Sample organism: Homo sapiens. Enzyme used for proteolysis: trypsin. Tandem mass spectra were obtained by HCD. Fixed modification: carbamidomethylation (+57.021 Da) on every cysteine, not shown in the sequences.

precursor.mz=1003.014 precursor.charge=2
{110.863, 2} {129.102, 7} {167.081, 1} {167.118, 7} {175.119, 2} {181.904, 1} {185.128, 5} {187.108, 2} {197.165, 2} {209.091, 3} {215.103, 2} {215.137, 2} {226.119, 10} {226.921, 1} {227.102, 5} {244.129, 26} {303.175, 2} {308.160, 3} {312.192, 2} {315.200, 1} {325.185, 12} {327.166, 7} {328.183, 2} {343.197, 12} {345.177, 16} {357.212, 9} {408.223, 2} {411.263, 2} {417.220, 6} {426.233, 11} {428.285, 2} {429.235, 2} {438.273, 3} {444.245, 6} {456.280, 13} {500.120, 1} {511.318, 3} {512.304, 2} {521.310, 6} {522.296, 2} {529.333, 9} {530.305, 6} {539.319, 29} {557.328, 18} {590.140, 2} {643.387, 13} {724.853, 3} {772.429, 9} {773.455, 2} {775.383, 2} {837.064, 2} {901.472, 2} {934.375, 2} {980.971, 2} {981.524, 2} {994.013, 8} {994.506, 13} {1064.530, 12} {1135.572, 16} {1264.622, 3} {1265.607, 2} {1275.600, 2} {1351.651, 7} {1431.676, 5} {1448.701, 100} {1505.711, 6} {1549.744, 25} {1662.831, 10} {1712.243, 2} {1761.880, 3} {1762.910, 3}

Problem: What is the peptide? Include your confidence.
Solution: KDVLTPSEAYEELLNQR
ID confidence: 0.99

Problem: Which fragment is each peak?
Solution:
- 175.119: y1
- 187.108: int(DV-CO)
- 215.103: int(DV)
- 215.137: int(LT)
- 226.119: b2-H2O
- 227.102: b2-NH3
- 244.129: b2
- 303.175: y2
- 312.192: int(LTP)
- 315.200: a3
- 325.185: b3-H2O
- 328.183: int(DVL)
- 343.197: b3
- 417.220: y3
- 428.285: a4
- 429.235: int(DVLT)
- 438.273: b4-H2O
- 456.280: b4
- 529.333: a5
- 530.305: y4
- 539.319: b5-H2O
- 557.328: b5
- 643.387: y5
- 724.853: y12^2+
- 772.429: y6
- 775.383: y13^2+
- 901.472: y7
- 994.013: p-H2O^2+
- 994.506: p-NH3^2+
- 1064.530: y8
- 1135.572: y9
- 1264.622: y10
- 1351.651: y11
- 1431.676: y12-NH3
- 1448.701: y12
- 1549.744: y13
- 1662.831: y14

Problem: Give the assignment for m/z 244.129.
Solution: That's b2 at m/z 244.129, in other words the first 2 residues (KD), charge 1+.